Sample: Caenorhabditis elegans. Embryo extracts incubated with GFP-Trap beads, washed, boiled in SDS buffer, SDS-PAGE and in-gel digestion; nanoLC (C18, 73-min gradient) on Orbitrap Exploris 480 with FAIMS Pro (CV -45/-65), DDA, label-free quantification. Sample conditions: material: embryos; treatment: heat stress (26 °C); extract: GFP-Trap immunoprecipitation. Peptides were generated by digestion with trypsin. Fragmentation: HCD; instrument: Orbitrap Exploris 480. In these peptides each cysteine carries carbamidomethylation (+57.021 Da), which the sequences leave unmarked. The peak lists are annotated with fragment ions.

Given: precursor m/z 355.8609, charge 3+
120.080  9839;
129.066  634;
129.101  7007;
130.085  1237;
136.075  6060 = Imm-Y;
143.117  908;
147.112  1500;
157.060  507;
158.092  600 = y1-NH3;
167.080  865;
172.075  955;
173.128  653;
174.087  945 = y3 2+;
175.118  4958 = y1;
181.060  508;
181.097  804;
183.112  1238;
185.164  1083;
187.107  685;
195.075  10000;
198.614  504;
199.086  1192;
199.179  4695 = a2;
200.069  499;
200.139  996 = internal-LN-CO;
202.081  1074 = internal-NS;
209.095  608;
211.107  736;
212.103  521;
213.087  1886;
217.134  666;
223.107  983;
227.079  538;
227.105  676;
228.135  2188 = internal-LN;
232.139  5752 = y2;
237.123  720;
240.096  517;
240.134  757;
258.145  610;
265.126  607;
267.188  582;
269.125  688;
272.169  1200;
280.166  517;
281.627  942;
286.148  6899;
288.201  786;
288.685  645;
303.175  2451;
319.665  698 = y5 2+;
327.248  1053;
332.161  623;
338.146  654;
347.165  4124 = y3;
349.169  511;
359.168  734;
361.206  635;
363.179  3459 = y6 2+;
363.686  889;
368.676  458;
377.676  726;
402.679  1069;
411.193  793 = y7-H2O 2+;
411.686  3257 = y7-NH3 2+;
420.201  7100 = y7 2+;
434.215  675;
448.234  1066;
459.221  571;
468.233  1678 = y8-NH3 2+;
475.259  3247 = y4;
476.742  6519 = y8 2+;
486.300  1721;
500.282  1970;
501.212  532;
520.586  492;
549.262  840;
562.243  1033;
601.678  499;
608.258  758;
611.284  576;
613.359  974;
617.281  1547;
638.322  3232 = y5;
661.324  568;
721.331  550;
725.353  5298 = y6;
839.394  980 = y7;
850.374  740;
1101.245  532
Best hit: LLNSYKDGR
Confidence: very high
Competing matches: none in contention
Elemental formula: C46H76N14O15
Theoretical neutral mass: 1064.5615 Da
Mass error: -0.6 ppm
Matched intensity: 43%
Bond coverage: 8 of 8
Taxon: Caenorhabditis elegans
Measured neutral mass: 1064.561 Da
Stretches of unproven order: none